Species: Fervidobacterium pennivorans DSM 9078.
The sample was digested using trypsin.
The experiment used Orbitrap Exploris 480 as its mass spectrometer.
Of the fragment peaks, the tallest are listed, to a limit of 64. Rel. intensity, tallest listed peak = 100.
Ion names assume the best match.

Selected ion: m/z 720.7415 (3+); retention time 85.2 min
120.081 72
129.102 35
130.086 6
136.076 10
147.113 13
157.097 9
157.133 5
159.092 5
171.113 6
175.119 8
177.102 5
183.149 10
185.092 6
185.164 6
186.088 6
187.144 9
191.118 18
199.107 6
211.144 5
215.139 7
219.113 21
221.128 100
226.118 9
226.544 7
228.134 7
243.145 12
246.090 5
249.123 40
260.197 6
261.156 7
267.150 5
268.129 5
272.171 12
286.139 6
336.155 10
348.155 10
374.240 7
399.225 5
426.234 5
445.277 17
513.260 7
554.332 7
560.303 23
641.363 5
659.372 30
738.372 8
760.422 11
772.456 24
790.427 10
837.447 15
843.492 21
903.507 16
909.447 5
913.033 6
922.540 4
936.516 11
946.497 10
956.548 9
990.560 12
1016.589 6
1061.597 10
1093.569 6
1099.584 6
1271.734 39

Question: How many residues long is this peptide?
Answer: Number of residues: 20.

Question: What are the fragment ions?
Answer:
147.113 y1 +K
260.197 y2 +I
374.240 y3 +N
445.277 y4 +A
560.303 y5 +D
659.372 y6 +V
772.456 y7 +L
843.492 y8 +A
990.560 y9 +F
1061.597 y10 +A
1271.734 y12 +PI
913.033 y17++
956.548 y18++ +S
249.123 b2 +TF
336.155 b3 +S
129.102 y1-H2O
130.086 y1-NH3
641.363 y6-H2O
221.128 a2
157.097 internal-SP-CO
171.113 internal-PT-CO
183.149 internal-PI-CO
185.092 internal-SP
186.088 internal-AN
187.144 internal-TL-CO
191.118 internal-AF-CO
199.107 internal-PT
211.144 internal-PI
215.139 internal-TL
219.113 internal-AF
228.134 internal-LN
243.145 internal-NK
268.129 internal-SPT-H2O
286.139 internal-SPT
399.225 internal-SPTL
426.234 internal-PTLN
554.332 internal-PTLNK
120.081 immonium F

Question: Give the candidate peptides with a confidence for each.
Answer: TFSPTLNKPIAFALVDANIK (confidence 99%)

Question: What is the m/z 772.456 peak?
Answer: Peak m/z 772.456 -> y7: the last 7 residues (LVDANIK), charge 1+.

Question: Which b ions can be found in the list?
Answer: b2 and b3.

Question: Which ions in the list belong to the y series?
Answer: y1, y2, y3, y4, y5, y6, y7, y8, y9, y10, y12, y17 and y18.

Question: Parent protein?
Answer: Aminomethyltransferase (gcvT, H9UCE8), residues 404 to 423.